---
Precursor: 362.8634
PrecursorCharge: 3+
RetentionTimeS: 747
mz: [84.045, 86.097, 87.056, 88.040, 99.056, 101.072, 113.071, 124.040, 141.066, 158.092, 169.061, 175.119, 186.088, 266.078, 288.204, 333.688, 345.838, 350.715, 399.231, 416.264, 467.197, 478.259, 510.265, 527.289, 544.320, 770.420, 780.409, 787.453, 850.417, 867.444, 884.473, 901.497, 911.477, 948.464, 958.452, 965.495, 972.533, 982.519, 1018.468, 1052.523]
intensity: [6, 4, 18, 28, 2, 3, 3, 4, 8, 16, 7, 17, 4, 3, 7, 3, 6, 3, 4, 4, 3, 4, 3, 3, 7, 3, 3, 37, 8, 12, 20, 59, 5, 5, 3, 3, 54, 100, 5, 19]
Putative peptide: NANSRQQIR
Posterior probability: 99%
Modifications: none
Intensity explained: 55%
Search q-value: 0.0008
Protein's organism: Homo sapiens
Observed mass: 1085.568 Da
Annotated peaks:
175.12,y1
288.20,y2
416.26,y3
544.32,y4
350.72,y5²⁺
787.45,y6
901.50,y7
972.53,y8
186.09,b2
399.23,y3-NH3
527.29,y4-NH3
770.42,y6-NH3
884.47,y7-NH3
478.26,y8-NH3²⁺
169.06,b2-NH3
87.06,a1
158.09,a2
84.05,immonium Q-NH3
86.10,immonium L/I
101.07,immonium Q

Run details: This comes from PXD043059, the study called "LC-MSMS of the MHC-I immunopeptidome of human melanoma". The sample was prepared from Homo sapiens. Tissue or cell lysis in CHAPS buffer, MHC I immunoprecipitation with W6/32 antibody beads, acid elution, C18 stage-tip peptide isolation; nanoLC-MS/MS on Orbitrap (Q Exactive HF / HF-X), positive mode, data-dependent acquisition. Experimental condition: extract: MHC class I immunoprecipitated peptides. Data were acquired on peptides that had not been treated with a protease.